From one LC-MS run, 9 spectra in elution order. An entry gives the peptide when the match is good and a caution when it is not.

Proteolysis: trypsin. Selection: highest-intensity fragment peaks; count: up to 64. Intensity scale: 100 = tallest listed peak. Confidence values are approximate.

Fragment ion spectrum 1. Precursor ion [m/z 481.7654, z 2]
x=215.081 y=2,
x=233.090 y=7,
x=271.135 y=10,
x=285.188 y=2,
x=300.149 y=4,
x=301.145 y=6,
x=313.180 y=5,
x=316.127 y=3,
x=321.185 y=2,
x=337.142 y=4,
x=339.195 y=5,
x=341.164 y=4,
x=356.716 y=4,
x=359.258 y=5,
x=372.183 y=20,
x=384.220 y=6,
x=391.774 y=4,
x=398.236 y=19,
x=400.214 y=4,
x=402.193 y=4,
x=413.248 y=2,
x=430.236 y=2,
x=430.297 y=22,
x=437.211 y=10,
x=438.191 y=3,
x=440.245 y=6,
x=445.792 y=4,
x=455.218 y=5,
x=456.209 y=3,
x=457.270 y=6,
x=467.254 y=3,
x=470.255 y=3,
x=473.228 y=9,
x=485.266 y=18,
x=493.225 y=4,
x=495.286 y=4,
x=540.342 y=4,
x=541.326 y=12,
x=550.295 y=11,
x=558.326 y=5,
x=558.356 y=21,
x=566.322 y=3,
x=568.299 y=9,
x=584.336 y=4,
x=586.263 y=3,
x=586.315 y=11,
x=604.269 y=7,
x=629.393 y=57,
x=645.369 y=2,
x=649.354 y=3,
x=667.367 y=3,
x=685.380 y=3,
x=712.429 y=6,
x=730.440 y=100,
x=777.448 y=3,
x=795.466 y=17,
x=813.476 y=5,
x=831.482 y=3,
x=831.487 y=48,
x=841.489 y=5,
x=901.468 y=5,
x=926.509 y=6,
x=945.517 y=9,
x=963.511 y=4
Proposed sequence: MTTAQAIVK
Certainty: confident, 99%
Fragment matches: y3 = 359.26, y4 = 430.30, y5 = 558.36, y6 = 629.39, y7 = 730.44, y8 = 831.49, b2 = 233.09, b6 = 604.27, y5-NH3 = 541.33, y7-H2O = 712.43, y7-H2O++ = 356.72, y8-H2O = 813.48, b2-H2O = 215.08, b3-H2O = 316.13, b6-H2O = 586.26, int AQA = 271.14, int TAQA = 372.18, int AQAI = 384.22, int TTAQ = 402.19

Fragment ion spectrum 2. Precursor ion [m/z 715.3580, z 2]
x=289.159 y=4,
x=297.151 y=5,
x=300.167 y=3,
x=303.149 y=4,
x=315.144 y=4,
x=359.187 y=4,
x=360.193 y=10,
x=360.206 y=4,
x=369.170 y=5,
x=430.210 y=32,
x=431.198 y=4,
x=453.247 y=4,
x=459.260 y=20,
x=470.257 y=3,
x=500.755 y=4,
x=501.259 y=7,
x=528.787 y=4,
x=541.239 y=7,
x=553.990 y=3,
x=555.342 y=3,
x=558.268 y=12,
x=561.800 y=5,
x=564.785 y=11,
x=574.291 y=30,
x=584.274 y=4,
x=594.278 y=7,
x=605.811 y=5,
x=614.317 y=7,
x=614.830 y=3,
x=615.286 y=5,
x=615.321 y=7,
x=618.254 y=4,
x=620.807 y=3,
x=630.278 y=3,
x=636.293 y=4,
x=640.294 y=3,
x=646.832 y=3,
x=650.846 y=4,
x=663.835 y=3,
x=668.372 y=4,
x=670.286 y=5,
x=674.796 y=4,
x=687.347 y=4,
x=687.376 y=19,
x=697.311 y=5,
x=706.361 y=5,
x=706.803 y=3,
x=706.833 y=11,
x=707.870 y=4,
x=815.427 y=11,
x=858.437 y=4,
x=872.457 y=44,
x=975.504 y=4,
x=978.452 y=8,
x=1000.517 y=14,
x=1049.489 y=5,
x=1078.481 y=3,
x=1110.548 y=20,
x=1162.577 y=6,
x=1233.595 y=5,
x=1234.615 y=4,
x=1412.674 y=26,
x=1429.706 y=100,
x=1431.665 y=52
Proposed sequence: MAVQQGQIDVANR
Certainty: confident, 99%
Fragment matches: y2 = 289.16, y3 = 360.19, y4 = 459.26, y5 = 574.29, y6 = 687.38, y7 = 815.43, y8 = 872.46, y9 = 1000.52, y9++ = 500.76, y10++ = 564.79, y11++ = 614.32, b4 = 430.21, b5 = 558.27, b6 = 615.29, y10-H2O = 1110.55, y11-NH3++ = 605.81, b5-NH3 = 541.24, p-H2O++ = 706.36, p-NH3++ = 706.83, p = 1429.71

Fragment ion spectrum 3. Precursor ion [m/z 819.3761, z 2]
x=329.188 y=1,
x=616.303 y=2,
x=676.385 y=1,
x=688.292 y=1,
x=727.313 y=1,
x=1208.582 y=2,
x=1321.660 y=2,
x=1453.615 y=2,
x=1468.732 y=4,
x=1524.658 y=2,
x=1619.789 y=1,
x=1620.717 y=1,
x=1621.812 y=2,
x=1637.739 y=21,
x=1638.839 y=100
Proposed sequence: IAC[+57.0215]DVEC[+57.0215]NPLHGPR
Certainty: fairly confident, 90%
Fragment matches: y3 = 329.19, y6 = 676.39, y12 = 1453.62, y12++ = 727.31, y13 = 1524.66, b6 = 688.29, p = 1637.74

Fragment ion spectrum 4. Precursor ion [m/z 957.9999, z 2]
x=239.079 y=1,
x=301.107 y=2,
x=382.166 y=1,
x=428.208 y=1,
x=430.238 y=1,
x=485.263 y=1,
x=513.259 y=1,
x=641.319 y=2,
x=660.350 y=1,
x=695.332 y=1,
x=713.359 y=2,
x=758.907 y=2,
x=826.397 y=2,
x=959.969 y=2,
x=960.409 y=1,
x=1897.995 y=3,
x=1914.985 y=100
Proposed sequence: EGNVIQANPGFKPSSEIK
Certainty: tentative, 60%
Fragment matches: y6 = 660.35, b5 = 513.26, b6 = 641.32, b8 = 826.40, b4-H2O = 382.17, b7-NH3 = 695.33, p = 1914.99

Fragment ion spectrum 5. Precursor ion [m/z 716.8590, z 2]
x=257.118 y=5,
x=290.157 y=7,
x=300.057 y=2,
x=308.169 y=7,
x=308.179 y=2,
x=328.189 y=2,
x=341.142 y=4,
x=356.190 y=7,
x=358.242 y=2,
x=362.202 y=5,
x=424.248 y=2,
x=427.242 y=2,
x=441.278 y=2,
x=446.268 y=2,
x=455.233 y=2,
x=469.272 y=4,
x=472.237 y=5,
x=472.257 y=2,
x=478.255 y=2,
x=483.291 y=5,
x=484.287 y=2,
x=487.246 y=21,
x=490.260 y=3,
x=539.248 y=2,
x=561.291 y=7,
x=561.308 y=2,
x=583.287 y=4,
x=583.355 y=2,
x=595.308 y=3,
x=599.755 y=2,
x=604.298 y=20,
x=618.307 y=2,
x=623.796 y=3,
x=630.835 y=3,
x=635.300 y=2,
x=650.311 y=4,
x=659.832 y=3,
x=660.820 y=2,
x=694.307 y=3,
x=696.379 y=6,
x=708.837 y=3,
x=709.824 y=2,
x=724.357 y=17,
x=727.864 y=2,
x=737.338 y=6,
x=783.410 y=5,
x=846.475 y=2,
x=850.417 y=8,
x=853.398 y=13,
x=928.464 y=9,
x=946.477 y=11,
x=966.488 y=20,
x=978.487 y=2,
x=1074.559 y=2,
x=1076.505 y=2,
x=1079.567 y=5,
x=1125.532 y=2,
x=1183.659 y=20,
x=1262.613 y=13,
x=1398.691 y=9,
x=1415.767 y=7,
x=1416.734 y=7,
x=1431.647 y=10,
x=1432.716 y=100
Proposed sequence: GLHFQISYPQDK
Certainty: confident, 99%
Fragment matches: y4 = 487.25, y5 = 650.31, y6 = 737.34, y7 = 850.42, y8 = 978.49, y9 = 1125.53, y10 = 1262.61, b3 = 308.17, b4 = 455.23, b5 = 583.29, b6 = 696.38, b7 = 783.41, b8 = 946.48, b3-H2O = 290.16, b8-H2O = 928.46, b11-NH3++ = 635.30, a4 = 427.24, p = 1432.72, int PQD = 341.14

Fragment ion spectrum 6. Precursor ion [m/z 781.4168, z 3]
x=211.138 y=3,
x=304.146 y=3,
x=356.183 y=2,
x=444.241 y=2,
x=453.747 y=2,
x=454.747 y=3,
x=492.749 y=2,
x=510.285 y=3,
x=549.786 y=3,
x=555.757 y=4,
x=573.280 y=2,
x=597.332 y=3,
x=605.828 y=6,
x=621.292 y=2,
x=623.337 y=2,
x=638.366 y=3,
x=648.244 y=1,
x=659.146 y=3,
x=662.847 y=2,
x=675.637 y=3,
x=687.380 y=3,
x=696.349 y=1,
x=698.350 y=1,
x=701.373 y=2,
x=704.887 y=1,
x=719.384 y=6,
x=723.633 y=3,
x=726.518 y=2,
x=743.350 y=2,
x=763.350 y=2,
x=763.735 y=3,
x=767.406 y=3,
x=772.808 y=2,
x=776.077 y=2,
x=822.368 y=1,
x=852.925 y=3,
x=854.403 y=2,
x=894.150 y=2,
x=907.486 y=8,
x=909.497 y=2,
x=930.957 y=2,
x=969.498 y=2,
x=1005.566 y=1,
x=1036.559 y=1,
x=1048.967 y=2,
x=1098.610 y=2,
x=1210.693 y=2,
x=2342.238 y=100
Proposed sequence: LPEGLKESDKLPEPIYTPSTK
Certainty: fairly confident, 90%
Fragment matches: y6 = 696.35, y8++ = 453.75, y11++ = 623.34, y12++ = 687.38, y15++ = 852.93, b2 = 211.14, b5 = 510.29, b9 = 969.50, b11++ = 605.83, b14++ = 767.41, b11-NH3++ = 597.33, p = 2342.24

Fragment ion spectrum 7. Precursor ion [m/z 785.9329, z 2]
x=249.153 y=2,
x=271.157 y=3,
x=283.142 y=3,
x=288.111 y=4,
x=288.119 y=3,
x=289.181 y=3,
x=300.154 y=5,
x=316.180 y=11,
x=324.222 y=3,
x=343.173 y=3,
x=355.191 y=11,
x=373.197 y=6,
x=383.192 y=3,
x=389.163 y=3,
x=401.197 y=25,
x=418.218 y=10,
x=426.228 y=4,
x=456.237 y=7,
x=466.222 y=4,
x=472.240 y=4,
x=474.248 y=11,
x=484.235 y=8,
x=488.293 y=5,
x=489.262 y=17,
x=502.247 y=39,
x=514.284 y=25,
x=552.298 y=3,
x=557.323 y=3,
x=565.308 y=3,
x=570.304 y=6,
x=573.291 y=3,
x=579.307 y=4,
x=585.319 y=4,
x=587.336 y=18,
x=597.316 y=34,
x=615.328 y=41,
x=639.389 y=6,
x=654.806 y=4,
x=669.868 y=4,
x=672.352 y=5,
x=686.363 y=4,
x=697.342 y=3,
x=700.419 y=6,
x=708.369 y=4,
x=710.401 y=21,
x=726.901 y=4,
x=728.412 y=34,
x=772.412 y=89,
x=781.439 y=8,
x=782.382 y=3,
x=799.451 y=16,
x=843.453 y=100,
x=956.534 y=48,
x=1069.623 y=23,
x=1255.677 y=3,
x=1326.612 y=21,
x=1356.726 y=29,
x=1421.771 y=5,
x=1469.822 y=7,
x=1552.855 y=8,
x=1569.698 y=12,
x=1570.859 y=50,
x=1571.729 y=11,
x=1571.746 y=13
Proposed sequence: TLTGELIAPSVAVGDK
Certainty: confident, 99%
Fragment matches: y5 = 489.26, y8 = 772.41, y9 = 843.45, y10 = 956.53, y11 = 1069.62, y13 = 1255.68, y14 = 1356.73, y15 = 1469.82, b3 = 316.18, b5 = 502.25, b6 = 615.33, b7 = 728.41, b8 = 799.45, y4-NH3 = 401.20, y5-NH3 = 472.24, y14-H2O++ = 669.87, y15-NH3++ = 726.90, b4-H2O = 355.19, b5-H2O = 484.24, b6-H2O = 597.32, b7-H2O = 710.40, b8-H2O = 781.44, a6 = 587.34, a7 = 700.42, p = 1570.86, int TGE = 288.12, int GEL = 300.15

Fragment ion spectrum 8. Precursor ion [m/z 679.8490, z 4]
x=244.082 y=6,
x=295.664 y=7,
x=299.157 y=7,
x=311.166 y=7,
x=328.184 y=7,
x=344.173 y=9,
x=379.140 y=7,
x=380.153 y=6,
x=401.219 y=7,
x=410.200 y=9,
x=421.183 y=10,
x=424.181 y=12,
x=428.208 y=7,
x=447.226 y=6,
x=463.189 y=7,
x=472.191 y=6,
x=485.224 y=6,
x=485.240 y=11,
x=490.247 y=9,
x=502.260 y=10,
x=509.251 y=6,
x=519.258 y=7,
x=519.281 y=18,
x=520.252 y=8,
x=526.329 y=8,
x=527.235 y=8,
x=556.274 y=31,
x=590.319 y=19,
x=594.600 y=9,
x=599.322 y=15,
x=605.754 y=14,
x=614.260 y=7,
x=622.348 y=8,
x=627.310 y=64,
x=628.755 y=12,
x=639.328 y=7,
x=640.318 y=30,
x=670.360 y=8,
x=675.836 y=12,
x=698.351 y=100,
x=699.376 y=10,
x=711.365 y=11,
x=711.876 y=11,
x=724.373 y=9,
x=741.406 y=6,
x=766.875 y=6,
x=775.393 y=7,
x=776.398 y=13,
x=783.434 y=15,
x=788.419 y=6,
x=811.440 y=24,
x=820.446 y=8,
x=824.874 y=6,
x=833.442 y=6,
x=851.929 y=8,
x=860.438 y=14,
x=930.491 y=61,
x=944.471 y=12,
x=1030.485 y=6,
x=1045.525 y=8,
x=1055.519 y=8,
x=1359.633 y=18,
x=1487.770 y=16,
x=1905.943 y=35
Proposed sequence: RAADAAAAIGEGLQAFC[+57.0215]IPGSVADTRK
Certainty: confident, 99%
Fragment matches: y4 = 519.28, y5 = 590.32, y5++ = 295.66, y8 = 833.44, y9 = 930.49, y12++ = 675.84, y13++ = 711.37, y14++ = 775.39, y16++ = 860.44, y18 = 1905.94, y20++ = 1045.53, b5 = 485.24, b6 = 556.27, b7 = 627.31, b8 = 698.35, b9 = 811.44, y4-NH3 = 502.26, y14-NH3++ = 766.88, y16-NH3++ = 851.93, y18-H2O++ = 944.47, b11-H2O++ = 490.25, b12-NH3++ = 519.26, b14-H2O++ = 639.33, b22-NH3++ = 1055.52, a7 = 599.32, a8 = 670.36, int AFC[+57.0215] = 379.14, int FC[+57.0215]I = 421.18, int EGLQ = 428.21

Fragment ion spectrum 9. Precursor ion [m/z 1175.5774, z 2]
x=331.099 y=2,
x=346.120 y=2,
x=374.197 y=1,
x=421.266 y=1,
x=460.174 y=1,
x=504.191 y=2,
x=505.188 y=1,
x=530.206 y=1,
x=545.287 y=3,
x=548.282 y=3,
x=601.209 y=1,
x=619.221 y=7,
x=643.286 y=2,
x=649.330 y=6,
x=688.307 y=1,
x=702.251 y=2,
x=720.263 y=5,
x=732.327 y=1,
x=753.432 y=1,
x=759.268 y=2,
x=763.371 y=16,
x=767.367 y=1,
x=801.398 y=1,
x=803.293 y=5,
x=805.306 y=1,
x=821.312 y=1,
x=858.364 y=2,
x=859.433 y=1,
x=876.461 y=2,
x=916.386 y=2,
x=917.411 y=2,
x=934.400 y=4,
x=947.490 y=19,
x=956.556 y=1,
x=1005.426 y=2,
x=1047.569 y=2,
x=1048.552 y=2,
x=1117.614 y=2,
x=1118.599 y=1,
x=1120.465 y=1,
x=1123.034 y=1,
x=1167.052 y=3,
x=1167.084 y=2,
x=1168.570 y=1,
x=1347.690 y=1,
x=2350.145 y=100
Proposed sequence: SGETEDTTIADLAVALNTC[+57.0215]QIK
Certainty: confident, 99%
Fragment matches: y4 = 548.28, y5 = 649.33, y6 = 763.37, y7 = 876.46, y8 = 947.49, y10 = 1117.61, b5 = 504.19, b6 = 619.22, b7 = 720.26, b8 = 821.31, b9 = 934.40, b10 = 1005.43, b11 = 1120.47, y7-NH3 = 859.43, y21-H2O++ = 1123.03, b6-H2O = 601.21, b7-H2O = 702.25, b8-H2O = 803.29, b9-H2O = 916.39, p-NH3++ = 1167.05, p = 2350.15, int TED = 346.12